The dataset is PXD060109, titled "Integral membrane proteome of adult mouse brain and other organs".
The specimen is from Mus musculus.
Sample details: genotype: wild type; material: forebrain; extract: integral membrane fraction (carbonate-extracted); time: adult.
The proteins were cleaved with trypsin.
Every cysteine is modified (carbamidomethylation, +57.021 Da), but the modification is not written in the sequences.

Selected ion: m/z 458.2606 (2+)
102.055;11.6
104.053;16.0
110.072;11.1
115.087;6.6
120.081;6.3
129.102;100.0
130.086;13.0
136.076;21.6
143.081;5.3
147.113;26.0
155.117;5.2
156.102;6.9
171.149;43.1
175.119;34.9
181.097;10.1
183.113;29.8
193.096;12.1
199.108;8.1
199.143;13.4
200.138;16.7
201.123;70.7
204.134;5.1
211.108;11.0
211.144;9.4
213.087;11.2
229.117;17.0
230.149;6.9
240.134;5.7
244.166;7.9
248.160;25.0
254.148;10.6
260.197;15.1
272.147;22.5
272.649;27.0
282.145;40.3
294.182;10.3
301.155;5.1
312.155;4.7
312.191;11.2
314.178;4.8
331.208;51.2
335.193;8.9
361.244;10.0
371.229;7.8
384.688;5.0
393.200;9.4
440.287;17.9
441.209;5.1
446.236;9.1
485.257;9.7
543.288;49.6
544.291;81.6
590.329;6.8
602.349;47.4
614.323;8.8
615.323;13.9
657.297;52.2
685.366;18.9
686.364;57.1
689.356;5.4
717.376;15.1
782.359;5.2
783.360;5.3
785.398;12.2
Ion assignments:
| m/z | ion |
|---|---|
| 129.102 | y1-H2O |
| 130.086 | y1-NH3 |
| 147.113 | y1 |
| 171.149 | a2 |
| 199.143 | b2 |
| 335.193 | y3 |
| 602.349 | y6 |
| 717.376 | y7 |
Proposed sequence: VVDPGLTSK - strong
Molecular formula: C40H70N10O14
Mass error: -0.7 ppm
Explained intensity: 22%
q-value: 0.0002
From protein: Apical junction component 1 homolog (Ajm1, A2AJA9)
Precursor neutral mass: 914.507 Da
Order not fixed by the main ion series: P4-L6, T7-S8